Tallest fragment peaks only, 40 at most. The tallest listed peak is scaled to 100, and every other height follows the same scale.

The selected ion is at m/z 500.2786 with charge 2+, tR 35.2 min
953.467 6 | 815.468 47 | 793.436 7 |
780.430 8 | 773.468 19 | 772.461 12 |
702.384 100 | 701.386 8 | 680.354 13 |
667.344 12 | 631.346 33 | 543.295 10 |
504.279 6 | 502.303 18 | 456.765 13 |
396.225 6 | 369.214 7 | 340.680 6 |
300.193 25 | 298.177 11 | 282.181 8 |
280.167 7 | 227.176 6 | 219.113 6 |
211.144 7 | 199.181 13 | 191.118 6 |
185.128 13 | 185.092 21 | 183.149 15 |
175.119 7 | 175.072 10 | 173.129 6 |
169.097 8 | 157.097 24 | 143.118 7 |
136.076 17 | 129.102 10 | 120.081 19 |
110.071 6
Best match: SPIAEAVFR(+10.01) - near certain
Modified residues: a heavy SILAC label on R9 | Precursor error: +0.2 ppm | Organism: Homo sapiens | Measured neutral mass: 998.543 Da
Interpreted peaks: Imm-F 120.08, a2 157.10, int(PI-CO) 183.15, b2 185.09, y1 185.13, int(PI) 211.14, b3-H2O 280.17, int(PIA) 282.18, b3 298.18, b4 369.21, y8++ 456.77, y4 502.30, y5 631.35, y6 702.38, y7 815.47

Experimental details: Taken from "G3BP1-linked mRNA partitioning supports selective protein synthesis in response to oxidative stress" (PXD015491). organism=Homo sapiens. Sample details: strain: PC-3; material: cells; extract: streptavidin pull-down of APEX-biotinylated proteins; silac mix: light empty-vector APEX control and heavy APEX-G3BP1. Proteins were digested with trypsin. Spectra were recorded on Orbitrap Fusion Lumos using HCD fragmentation.